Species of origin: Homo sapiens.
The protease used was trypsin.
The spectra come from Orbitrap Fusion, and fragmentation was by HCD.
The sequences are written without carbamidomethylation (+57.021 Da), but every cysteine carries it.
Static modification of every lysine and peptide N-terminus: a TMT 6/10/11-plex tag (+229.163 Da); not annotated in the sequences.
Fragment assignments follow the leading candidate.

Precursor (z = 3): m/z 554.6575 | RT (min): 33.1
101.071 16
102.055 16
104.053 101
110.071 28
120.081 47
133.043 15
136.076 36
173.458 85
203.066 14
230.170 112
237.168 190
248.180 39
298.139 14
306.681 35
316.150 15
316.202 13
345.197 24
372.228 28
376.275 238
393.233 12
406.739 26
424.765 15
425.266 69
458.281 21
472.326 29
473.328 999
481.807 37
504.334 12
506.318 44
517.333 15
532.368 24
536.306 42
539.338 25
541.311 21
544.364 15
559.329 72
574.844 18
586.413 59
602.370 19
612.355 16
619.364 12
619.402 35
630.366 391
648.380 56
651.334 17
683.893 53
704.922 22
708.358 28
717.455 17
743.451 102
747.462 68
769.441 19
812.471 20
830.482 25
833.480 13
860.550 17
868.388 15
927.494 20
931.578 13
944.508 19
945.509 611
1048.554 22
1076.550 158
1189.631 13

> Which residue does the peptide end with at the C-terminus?
Lysine (K).

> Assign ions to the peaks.
y(1) +K 376.275; y(2) +P 473.328; y(2)^2 237.168; y(3) +L 586.413; y(4) +M 717.455; b(1) +D 345.197; b(2) +L 458.281; b(3) +T 559.329; b(4) +A 630.366; b(5) +L 743.451; b(6) +S 830.482; b(7) +N[+0.9840] 945.509; b(8) +M 1076.550; b(9) +L 1189.631; b(4)-H2O 612.355; b(6)-H2O 812.471; b(7)-H2O 927.494; a(4) 602.370; a(8) 1048.554; internal SN[+0.9840] 203.066; internal LSN[+0.9840]-H2O 298.139; internal LSN[+0.9840] 316.150; immonium M 104.053; cleaved tag 230.170

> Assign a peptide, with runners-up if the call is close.
1. DLTALSN[+0.9840]MLPK (0.99)

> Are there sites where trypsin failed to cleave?
No site was missed.

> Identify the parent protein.
Aminopeptidase N (ANPEP, P15144), residues 242 to 252.